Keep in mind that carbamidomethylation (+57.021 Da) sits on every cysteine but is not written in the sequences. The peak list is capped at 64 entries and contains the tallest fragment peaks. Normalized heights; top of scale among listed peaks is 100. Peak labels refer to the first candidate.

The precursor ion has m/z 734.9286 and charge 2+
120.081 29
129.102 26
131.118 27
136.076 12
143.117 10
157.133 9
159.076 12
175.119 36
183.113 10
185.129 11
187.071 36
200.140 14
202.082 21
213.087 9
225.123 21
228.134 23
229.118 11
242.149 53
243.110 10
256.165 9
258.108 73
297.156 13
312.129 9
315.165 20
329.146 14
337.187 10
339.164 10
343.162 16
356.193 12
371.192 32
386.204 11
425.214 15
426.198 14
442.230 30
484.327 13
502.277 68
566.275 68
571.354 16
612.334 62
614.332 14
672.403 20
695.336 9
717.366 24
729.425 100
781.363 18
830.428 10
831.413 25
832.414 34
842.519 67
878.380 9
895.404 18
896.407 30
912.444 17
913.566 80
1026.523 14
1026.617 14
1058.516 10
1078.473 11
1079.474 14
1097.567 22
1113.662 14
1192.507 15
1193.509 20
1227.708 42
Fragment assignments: y1 = 175.119, y4 = 484.327, y5 = 571.354, y6 = 672.403, y7 = 729.425, y8 = 842.519, y10 = 1026.617, y11 = 1113.662, y12 = 1227.708, b2 = 242.149, b3 = 356.193, b2-NH3 = 225.123, b3-NH3 = 339.164, b4-H2O = 425.214, b4-NH3 = 426.198, internal NSL-H2O = 297.156, internal NSL = 315.165, internal NSLA = 386.204
Best hit: LQNSLALGTSPIVR, confident, 99%
Monoisotopic mass: 1467.8409 Da
Mass error: +1.2 ppm
Matched intensity: 32%
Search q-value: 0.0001
Measured neutral mass: 1467.843 Da
Another precursor seems to contribute: GGLDFTKDDENINSQPFM[Oxidation]R (3+), giving b3 = 228.134, b4 = 343.162, y4 = 566.275, y6 = 781.363, y7 = 895.404, b10 = 1078.473, b11 = 1192.507

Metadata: Cell pellets lysed in SDT buffer with bead beating and heating; FASP tryptic digestion; nanoLC on 50 cm PepMap C18 column, 260 min gradient, Q Exactive Plus Orbitrap; 13C/12C of peptides by Calis-p. Experimental condition: organism: cyanobacterial consortium (Candidatus Phormidium alkaliphilum with heterotrophic bacteria); material: cell pellet; treatment: 13C-bicarbonate (2% 13C); setting: stirred photobioreactor, 16:8 h light:dark. Proteins were cut into peptides with trypsin. Fragmentation | HCD.